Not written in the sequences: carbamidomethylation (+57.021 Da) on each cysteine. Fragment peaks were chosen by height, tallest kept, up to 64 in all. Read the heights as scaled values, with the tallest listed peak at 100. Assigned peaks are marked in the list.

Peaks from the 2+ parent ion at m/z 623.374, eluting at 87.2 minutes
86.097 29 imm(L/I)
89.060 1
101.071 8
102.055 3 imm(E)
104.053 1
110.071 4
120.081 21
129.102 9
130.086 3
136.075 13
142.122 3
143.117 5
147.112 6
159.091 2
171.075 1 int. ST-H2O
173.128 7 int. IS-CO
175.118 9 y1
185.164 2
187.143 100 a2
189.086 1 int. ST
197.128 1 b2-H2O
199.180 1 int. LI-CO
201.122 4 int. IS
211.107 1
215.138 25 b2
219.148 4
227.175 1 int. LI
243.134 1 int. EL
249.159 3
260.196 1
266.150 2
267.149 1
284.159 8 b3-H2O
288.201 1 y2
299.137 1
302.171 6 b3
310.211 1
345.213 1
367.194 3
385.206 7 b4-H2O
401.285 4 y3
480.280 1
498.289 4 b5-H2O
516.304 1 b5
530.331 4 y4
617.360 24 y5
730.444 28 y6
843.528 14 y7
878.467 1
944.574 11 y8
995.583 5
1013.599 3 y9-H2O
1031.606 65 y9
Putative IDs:
1. TISTLISELLR 99%
PTMs: none
Elemental formula: C55H100N14O18
Calculated monoisotopic mass: 1244.7340 Da
Backbone bonds with an ion: 9 of 10
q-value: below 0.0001
Order not fixed by the main ion series: T1-I2

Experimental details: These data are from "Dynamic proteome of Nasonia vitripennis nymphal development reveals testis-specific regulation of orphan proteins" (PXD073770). Origin (species): Nasonia vitripennis. Digested with trypsin. Acquisition instrument: Q Exactive HF.